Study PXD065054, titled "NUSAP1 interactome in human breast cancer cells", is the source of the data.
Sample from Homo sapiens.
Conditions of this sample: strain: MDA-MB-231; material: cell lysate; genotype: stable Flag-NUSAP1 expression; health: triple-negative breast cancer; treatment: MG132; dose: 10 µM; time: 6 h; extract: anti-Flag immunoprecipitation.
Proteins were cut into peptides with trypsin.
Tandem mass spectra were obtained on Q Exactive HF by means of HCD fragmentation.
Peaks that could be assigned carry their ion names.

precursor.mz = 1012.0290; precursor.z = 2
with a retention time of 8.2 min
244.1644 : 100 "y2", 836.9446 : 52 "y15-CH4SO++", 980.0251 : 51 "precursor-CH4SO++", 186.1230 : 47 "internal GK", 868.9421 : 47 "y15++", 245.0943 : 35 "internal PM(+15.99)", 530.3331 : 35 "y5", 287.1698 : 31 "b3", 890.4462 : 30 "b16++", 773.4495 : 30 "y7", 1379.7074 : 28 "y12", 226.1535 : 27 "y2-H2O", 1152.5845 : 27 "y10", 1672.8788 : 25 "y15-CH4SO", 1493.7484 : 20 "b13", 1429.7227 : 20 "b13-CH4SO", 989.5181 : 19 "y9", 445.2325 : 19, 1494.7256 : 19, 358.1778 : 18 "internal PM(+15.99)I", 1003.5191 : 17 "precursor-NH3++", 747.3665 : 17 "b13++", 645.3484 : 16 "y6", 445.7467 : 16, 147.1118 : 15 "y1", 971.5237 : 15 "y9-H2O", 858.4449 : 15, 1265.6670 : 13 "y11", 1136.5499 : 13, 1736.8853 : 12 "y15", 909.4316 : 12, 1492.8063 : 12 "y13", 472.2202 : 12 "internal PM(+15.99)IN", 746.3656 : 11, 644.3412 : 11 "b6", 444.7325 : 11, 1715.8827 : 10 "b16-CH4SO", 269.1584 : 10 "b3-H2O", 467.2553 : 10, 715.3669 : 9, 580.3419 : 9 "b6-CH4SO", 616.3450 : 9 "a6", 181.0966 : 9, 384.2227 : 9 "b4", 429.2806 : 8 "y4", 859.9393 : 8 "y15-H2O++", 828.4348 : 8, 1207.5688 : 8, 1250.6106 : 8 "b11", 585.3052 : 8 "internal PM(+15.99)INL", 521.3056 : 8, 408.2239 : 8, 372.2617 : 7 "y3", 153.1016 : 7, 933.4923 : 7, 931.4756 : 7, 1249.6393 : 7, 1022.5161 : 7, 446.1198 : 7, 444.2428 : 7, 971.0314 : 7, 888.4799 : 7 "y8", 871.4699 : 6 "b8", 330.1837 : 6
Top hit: TGKPM(+15.99)INLYTDKDTGKPK
Assignment confidence: very high
Formula: C88H147N23O29S
Monoisotopic mass: 2022.0456 Da
Error: -1.1 ppm
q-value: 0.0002
Source protein: TATA-binding protein-associated factor 2N (TAF15, Q92804)
Species: Homo sapiens